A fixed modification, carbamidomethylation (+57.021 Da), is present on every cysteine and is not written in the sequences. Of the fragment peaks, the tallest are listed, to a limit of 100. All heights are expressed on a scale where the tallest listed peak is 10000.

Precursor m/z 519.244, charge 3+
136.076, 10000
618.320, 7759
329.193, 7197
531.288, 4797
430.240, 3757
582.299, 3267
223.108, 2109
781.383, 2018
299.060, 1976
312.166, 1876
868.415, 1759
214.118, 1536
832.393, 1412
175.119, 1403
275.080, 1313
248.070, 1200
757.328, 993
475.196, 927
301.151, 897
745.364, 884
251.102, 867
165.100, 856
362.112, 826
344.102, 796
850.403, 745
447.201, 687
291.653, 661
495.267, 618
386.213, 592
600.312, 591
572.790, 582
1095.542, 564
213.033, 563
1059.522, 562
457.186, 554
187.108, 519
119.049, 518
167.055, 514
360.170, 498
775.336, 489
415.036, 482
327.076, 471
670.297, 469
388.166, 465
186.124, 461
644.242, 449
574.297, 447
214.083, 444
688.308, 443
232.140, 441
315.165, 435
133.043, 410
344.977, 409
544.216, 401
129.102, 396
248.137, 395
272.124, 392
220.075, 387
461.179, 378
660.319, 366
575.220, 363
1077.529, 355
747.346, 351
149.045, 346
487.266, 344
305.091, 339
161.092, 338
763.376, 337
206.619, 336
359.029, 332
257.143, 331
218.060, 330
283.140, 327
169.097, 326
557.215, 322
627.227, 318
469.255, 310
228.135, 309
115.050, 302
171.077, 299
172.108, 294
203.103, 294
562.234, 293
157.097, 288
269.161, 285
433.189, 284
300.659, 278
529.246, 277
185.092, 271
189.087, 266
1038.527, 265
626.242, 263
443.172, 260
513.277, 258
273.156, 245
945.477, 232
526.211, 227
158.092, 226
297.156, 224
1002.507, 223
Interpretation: GGVSCGGLSYSTTPGR [firm, 99%]
Calculated mass: 1554.7097 Da | Cleavages seen: 14 of 15 | Protein: Keratin, type II cuticular Hb5 (KRT85, P78386) | Protein positions: 450-465 | Organism: Homo sapiens | Observed mass: 1554.710 Da
Fragment matches:
- 115.050: b2
- 129.102: GV-CO internal
- 133.043: Imm-C(cam)
- 136.076: Imm-Y
- 157.097: GV internal
- 158.092: y1-NH3
- 161.092: ST-CO internal
- 165.100: y3²⁺
- 169.097: VS-H2O internal
- 171.077: ST-H2O internal
- 175.119: y1
- 185.092: TT-H2O internal
- 186.124: a3
- 187.108: VS internal
- 189.087: ST internal
- 203.103: TT internal
- 206.619: y4-H2O²⁺
- 214.118: b3
- 218.060: CG internal
- 220.075: SC-CO internal
- 223.108: SY-CO internal
- 228.135: GGL internal
- 232.140: y2
- 248.070: SC internal
- 251.102: SY internal
- 257.143: y5-H2O²⁺
- 273.156: a4
- 275.080: CGG internal
- 283.140: b4-H2O
- 300.659: y6-H2O²⁺
- 301.151: b4
- 305.091: SCG internal
- 312.166: y3-NH3
- 315.165: GGLS internal
- 329.193: y3
- 362.112: SCGG internal
- 388.166: CGGL internal
- 430.240: y4
- 433.189: a5
- 443.172: b5-H2O
- 461.179: b5
- 513.277: y5-H2O
- 531.288: y5
- 557.215: b7-H2O
- 575.220: b7
- 600.312: y6-H2O
- 618.320: y6
- 670.297: b8-H2O
- 688.308: b8
- 747.346: a9
- 757.328: b9-H2O
- 763.376: y7-H2O
- 775.336: b9
- 781.383: y7
- 850.403: y8-H2O
- 868.415: y8
- 1038.527: y10
- 1077.529: y11-H2O
- 1095.542: y11

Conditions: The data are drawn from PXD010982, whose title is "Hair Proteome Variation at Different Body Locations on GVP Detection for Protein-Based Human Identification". Origin (species): Homo sapiens. The sample: material: hair. Digestion protease: trypsin. Fragmentation: HCD; instrument: Q Exactive.